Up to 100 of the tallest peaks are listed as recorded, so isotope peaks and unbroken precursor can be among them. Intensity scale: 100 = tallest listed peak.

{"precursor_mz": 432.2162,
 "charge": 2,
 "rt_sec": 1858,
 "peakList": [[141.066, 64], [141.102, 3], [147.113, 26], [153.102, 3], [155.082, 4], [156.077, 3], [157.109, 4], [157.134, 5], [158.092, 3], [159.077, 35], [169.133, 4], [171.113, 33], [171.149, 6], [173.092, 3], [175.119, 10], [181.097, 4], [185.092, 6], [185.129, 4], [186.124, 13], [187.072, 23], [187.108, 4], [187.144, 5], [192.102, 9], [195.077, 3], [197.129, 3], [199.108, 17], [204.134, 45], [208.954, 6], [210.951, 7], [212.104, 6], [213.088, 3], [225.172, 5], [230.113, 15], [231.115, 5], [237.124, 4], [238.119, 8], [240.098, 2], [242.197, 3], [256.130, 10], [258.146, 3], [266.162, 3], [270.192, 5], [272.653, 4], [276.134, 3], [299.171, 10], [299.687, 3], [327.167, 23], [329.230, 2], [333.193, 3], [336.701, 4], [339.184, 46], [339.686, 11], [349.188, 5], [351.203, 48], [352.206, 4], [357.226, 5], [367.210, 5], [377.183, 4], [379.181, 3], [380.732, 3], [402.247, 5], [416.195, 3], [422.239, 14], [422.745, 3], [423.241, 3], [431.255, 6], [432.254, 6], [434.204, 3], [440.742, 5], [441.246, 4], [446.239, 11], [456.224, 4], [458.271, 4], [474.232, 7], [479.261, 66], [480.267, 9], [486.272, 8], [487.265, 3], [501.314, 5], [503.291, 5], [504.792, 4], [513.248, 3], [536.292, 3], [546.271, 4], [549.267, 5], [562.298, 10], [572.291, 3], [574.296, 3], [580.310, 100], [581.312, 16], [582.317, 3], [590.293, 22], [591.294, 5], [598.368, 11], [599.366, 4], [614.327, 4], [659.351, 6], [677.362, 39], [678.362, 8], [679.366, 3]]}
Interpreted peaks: {"580.310": "y_6", "479.261": "y_5", "351.203": "y_3", "339.184": "y_7^2", "204.134": "y_2", "677.362": "y_7", "159.077": "a_2", "171.113": "internal-PT-CO", "147.113": "y_1", "187.072": "b_2", "327.167": "internal-PTGA", "199.108": "internal-PT", "581.312": "y_6 M+1", "230.113": "internal-TGA", "422.239": "y_4", "186.124": "y_2-H2O", "339.686": "y_7^2 M+1", "256.130": "a_3", "562.298": "y_6-H2O", "480.267": "y_5 M+1", "678.362": "y_7 M+1", "474.232": "internal-PTGAF", "185.092": "internal-DP-CO", "659.351": "y_7-H2O", "212.104": "internal-TGA-H2O", "231.115": "internal-TGA M+1", "352.206": "y_3 M+1", "187.108": "y_2-NH3", "377.183": "internal-TGAF", "181.097": "internal-PT-H2O", "276.134": "internal-GAF", "423.241": "y_4 M+1", "333.193": "y_3-H2O", "582.317": "y_6 M+2", "679.366": "y_7 M+2", "213.088": "internal-DP"}
Ranking:
- ADPTGAFGK (almost certain)
Molecular formula: C38H58N10O13; Calculated mass: 862.4185 Da; Bond coverage: 7 of 8; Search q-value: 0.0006; Neutral mass: 862.418 Da; Specificity: one end was not made by the enzyme

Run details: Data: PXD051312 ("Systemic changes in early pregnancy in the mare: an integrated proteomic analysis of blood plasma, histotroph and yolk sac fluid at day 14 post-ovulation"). Taxonomy: Equus caballus. Enzyme used for proteolysis: trypsin. Spectra were acquired by HCD fragmentation.